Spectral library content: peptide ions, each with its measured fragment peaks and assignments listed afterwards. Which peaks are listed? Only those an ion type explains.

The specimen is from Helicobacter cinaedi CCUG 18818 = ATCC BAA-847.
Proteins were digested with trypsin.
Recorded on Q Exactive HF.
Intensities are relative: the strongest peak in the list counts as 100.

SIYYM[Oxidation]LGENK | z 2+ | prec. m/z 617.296
(129.102, 17)[y1-18] (130.087, 4)[y1-17] (136.076, 56)[Y immonium] (147.113, 8)[y1] (173.129, 100)[a2]
(187.072, 2)[int(GE)] (201.123, 19)[b2] (233.132, 2)[int(M[Oxidation]L-28)] (244.130, 3)[y2-17] (261.126, 3)[int(M[Oxidation]L)]
(261.156, 13)[y2] (299.139, 17)[int(YY-28)] (311.104, 5)[int(YM[Oxidation])] (327.133, 4)[int(YY)] (364.187, 3)[b3]
(372.189, 4)[y3-18] (390.199, 3)[y3] (430.193, 2)[y4-17] (447.221, 20)[y4] (474.168, 7)[int(YYM[Oxidation])]
(560.305, 19)[y5] (643.340, 15)[y6-64] (707.341, 18)[y6] (806.404, 19)[y7-64] (852.392, 2)[y7-18]
(870.401, 17)[y7] (969.467, 25)[y8-64] (1033.465, 16)[y8]
Reliability: very strong

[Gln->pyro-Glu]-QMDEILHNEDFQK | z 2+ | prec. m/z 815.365
(101.071, 10)[Q immonium] (102.055, 11)[E immonium] (110.072, 26)[H immonium] (120.081, 45)[F immonium] (129.102, 47)[y1-18]
(130.086, 28)[y1-17] (147.113, 33)[y1] (215.085, 7)[a2] (215.139, 4)[int(EI-28)] (216.098, 3)[int(NE-28)]
(217.083, 4)[int(DE-28)] (223.155, 5)[int(LH-28)] (243.080, 11)[b2] (243.134, 4)[int(EI)] (244.093, 6)[int(NE)]
(245.077, 100)[int(DE)] (251.150, 13)[int(LH)] (252.109, 11)[int(HN)] (257.161, 18)[y2-18] (258.145, 32)[y2-17]
(275.171, 12)[y2] (276.134, 12)[int(FQ)] (358.107, 48)[b3] (358.161, 9)[int(DEI)] (365.193, 4)[int(LHN)]
(381.151, 5)[int(HNE)] (422.240, 25)[y3] (450.698, 3)[y7-17^2+] (459.153, 17)[a4] (459.211, 17)[y7^2+]
(469.140, 13)[b4-18] (487.149, 80)[b4] (494.234, 6)[int(LHNE)] (496.178, 31)[int(HNED)] (515.754, 9)[y8^2+]
(537.268, 16)[y4] (582.221, 4)[b5-18] (600.234, 32)[b5] (636.814, 5)[y10^2+] (648.300, 3)[y5-18]
(666.308, 13)[y5] (713.312, 9)[b6] (763.324, 11)[y6-17] (780.351, 42)[y6] (806.859, 4)[p-17^2+]
(822.381, 9)[a7] (850.375, 25)[b7] (899.404, 8)[y7-18] (900.380, 13)[y7-17] (917.412, 69)[y7]
(964.417, 16)[b8] (1012.483, 5)[y8-18] (1013.466, 9)[y8-17] (1030.495, 45)[y8] (1093.465, 15)[b9]
(1143.585, 7)[y9] (1190.470, 4)[b10-18] (1191.469, 6)[b10-17] (1208.489, 58)[b10] (1327.561, 10)[a11]
(1355.562, 20)[b11] (1483.633, 9)[b12]
Reliability: very strong

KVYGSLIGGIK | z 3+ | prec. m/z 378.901
(129.102, 52)[y1-18] (130.086, 26)[y1-17] (136.076, 14)[Y immonium] (143.118, 10)[int(IG-28)] (147.113, 50)[y1]
(171.113, 10)[int(IG)] (173.129, 3)[int(SL-28)] (200.176, 5)[a2] (201.123, 3)[int(SL)] (210.161, 2)[b2-18]
(211.144, 3)[b2-17] (221.092, 2)[int(YG)] (228.134, 13)[int(IGG)] (228.171, 2)[b2] (242.186, 4)[y2-18]
(244.166, 6)[y5^2+] (259.142, 2)[b5-18^2+] (260.196, 10)[y2] (290.115, 6)[int(YGS-18)] (308.124, 6)[int(YGS)]
(317.219, 14)[y3] (320.162, 2)[int(VYG)] (341.218, 2)[int(LIGG)] (357.216, 3)[y4-17] (373.227, 3)[p-17^3+]
(374.239, 100)[y4] (407.192, 2)[int(VYGS)] (420.260, 2)[a4] (421.210, 8)[int(YGSL)] (448.258, 3)[b4]
(487.326, 42)[y5] (507.296, 9)[a5] (517.274, 11)[b5-18] (535.288, 17)[b5] (600.411, 4)[y6]
(620.375, 16)[a6] (630.363, 11)[b6-18] (648.372, 25)[b6]
Reliability: very strong

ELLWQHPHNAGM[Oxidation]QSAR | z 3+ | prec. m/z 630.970
(101.071, 7)[Q immonium] (110.071, 62)[H immonium] (159.091, 45)[W immonium] (175.119, 18)[y1] (215.138, 100)[a2]
(243.133, 50)[b2] (428.232, 10)[int(LWQ)] (452.203, 25)[int(WQH)] (494.222, 15)[y9^2+] (510.750, 19)[y10-64^2+]
(542.752, 20)[y10^2+] (601.302, 21)[y6-64] (611.277, 10)[y11^2+] (665.303, 13)[y6] (672.341, 11)[y7-64]
(736.352, 35)[y13-64^2+] (768.348, 26)[y13^2+] (786.381, 35)[y8-64] (824.892, 13)[y14^2+] (850.383, 23)[y8]
(1020.498, 73)[y10-64] (1084.495, 37)[y10]
Reliability: very strong

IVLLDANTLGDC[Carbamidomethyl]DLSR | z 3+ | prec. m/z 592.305
(129.113, 3)[R immonium] (175.119, 9)[y1] (185.165, 46)[a2] (213.159, 28)[b2] (262.152, 6)[y2]
(300.153, 4)[int(LDA)] (301.112, 3)[int(DAN)] (325.650, 3)[y5^2+] (326.244, 10)[b3] (342.202, 8)[int(LLD)]
(375.234, 20)[y3] (402.163, 3)[int(DANT)] (413.242, 4)[int(LLDA)] (414.198, 3)[int(LDAN)] (448.113, 3)[int(GDC[Carbamidomethyl]D)]
(490.261, 10)[y4] (554.355, 4)[b5] (625.391, 5)[b6] (650.291, 27)[y5] (765.316, 15)[y6]
(804.322, 4)[y7-18] (805.313, 3)[y7-17] (822.340, 100)[y7] (822.473, 4)[b8-18] (840.481, 3)[b8]
(935.422, 15)[y8] (1318.568, 3)[y12-18]
Reliability: very strong